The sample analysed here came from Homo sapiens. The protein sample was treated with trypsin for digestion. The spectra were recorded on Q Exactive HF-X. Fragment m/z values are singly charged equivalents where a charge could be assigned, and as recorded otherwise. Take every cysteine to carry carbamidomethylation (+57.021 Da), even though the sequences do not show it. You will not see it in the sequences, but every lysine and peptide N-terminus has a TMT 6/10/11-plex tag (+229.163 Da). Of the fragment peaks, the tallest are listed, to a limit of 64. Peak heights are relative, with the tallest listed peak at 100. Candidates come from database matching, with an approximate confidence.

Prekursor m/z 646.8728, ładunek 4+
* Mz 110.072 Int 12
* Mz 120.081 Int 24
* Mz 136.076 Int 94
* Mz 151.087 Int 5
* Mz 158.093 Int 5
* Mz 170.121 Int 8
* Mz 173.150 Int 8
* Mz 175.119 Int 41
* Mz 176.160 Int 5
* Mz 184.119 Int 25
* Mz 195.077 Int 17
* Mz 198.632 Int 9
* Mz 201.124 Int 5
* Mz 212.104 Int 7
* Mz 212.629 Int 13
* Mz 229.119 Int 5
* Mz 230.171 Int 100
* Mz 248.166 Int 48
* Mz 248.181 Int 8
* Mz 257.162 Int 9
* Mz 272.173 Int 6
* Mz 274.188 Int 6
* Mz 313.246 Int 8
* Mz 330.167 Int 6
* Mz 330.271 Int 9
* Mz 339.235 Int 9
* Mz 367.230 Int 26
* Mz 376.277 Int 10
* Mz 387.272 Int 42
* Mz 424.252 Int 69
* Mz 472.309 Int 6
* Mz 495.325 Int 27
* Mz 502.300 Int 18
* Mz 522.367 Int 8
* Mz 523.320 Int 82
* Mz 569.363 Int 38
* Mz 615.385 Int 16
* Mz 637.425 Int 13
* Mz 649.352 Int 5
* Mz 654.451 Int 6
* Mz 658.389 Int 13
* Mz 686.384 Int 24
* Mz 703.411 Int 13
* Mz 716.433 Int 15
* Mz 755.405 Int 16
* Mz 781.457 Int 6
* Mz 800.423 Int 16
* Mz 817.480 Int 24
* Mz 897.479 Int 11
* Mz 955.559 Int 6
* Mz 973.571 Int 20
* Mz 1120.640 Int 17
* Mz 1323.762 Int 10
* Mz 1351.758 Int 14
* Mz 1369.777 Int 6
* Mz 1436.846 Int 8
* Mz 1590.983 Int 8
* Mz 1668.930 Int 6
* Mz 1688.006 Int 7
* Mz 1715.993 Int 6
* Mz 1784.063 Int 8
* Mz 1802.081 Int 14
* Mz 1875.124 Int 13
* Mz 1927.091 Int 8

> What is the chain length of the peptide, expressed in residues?
Its length is 19 residues.

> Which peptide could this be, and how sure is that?
HGVYNPN[Ammonia-loss]KIFGVTTLDIVR, 85%

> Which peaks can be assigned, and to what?
mz,ion
175.119,y1
274.188,y2
387.272,y3
502.300,y4
615.385,y5
716.433,y6
817.480,y7
973.571,y9
1120.640,y10
1590.983,y12
1688.006,y13
367.230,b1
184.119,b1++
424.252,b2
212.629,b2++
523.320,b3
686.384,b4
800.423,b5
897.479,b6
1351.758,b8
1668.930,b11
158.093,y1-NH3
257.162,y2-NH3
955.559,y9-H2O
339.235,a1
495.325,a3
658.389,a4
1323.762,a8
195.077,int. PN[Ammonia-loss]
201.124,int. VT
212.104,int. NP
229.119,int. LD
330.167,int. TLD
110.072,immonium H
120.081,immonium F
136.076,immonium Y
230.171,cleaved tag